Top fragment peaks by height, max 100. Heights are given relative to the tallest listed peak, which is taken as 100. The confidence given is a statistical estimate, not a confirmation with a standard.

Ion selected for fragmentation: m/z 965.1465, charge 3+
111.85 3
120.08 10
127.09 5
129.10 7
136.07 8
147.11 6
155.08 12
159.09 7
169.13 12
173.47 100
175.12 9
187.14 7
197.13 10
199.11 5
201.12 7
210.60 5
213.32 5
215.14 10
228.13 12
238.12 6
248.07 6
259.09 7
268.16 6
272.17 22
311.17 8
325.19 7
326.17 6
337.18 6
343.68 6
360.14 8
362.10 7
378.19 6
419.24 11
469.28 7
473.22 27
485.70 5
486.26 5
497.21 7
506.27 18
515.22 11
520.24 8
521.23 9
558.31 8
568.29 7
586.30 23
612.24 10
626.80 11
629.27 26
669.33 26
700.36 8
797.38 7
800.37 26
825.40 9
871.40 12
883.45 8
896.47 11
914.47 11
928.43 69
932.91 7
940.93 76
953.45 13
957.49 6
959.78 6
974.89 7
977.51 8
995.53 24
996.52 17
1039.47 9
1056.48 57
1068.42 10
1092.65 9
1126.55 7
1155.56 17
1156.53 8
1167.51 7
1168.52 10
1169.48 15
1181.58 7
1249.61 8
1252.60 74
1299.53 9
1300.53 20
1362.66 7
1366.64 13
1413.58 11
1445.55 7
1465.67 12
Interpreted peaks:
120.08: imm(F)
127.09: internal PG-CO
136.07: imm(Y)
155.08: internal PG
175.12: y1
187.14: a2
197.13: b2-H2O
201.12: internal TV
215.14: b2
228.13: internal LN
248.07: internal SC[Carbamidomethyl]
259.09: internal EE
268.16: internal PGI
272.17: y2
311.17: internal NPV
326.17: b3-H2O
419.24: y3
473.22: b4
506.27: y4
515.22: internal PGISC[Carbamidomethyl]
520.24: y9-NH3^2
558.31: a5
568.29: b5-H2O
586.30: b5
626.80: y11^2
669.33: y5
800.37: y6
871.40: y7
896.47: b8-H2O
914.47: b8
928.43: y8
940.93: y17^2
995.53: b9-H2O
996.52: b9-NH3
1039.47: y9-NH3
1056.48: y9
1155.56: y10
1252.60: y11
1366.64: y12
Proposed peptide: LTEEILNTVPGISC[Carbamidomethyl]NPVQGAMYSFPR
Assignment confidence: 0.99
PTMs: carbamidomethylation on C14 | Precursor error: +0.9 ppm | Matched intensity: 59% | Bonds covered: 17 of 25 | Residues the ladder does not order: L1-T2, L6-T8, P10-C14

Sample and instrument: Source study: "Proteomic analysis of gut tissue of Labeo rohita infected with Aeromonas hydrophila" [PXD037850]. Species: Labeo rohita. Experimental condition: material: intestine tissue; treatment: vehicle (PBS injection); time: 48 hours post infection. The protease here was trypsin. The measurements used Orbitrap Fusion as the mass spectrometer and HCD for fragmentation.